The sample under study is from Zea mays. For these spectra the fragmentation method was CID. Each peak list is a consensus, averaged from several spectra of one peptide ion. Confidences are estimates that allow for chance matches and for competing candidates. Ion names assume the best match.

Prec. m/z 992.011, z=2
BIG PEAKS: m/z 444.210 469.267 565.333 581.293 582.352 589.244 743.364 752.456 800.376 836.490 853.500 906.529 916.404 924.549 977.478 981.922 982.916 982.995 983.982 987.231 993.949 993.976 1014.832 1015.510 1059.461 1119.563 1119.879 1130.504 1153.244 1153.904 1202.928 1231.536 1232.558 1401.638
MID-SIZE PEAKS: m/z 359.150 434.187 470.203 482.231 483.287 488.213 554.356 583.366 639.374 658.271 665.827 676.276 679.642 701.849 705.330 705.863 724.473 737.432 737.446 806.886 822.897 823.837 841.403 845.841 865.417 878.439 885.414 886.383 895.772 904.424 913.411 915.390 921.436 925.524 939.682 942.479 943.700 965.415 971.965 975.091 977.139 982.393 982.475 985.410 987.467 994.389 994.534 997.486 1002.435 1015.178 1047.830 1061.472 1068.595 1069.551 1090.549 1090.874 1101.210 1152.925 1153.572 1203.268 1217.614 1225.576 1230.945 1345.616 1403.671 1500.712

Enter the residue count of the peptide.
21 residues long.

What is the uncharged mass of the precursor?
M = (m/z − 1.00728) × 2 = 1982.007 Da.

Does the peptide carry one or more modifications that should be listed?
Yes (deamidation on N13).

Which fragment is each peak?
y4 = 444.210; b5 = 483.287; a6 = 554.356; b6-NH3 = 565.333; b6 = 582.352; b7 = 639.374; y7 = 743.364; b8 = 752.456; y8 = 800.376; b9-NH3 = 836.490; b9 = 853.500; y19^2+ = 878.439; b10-H2O = 906.529; y9 = 915.390; y9 isotope = 916.404; b10 = 924.549; precursor-H2O^2+ = 982.995; y10-NH3 = 985.410; y10 = 1002.435; y11 = 1059.461; b12 = 1068.595; y12 = 1130.504; y13 = 1231.536; y13 isotope = 1232.558; y15 = 1401.638; y16 = 1500.712

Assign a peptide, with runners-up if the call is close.
1. LNLAAVGLTAGSN(deam)GGLEGPDR [99%]

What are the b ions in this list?
b5, b6, b7, b8, b9, b10 and b12.

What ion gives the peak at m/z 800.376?
The ion observed at m/z 800.376 is y8. It represents the last 8 residues (GGLEGPDR), charge 1+.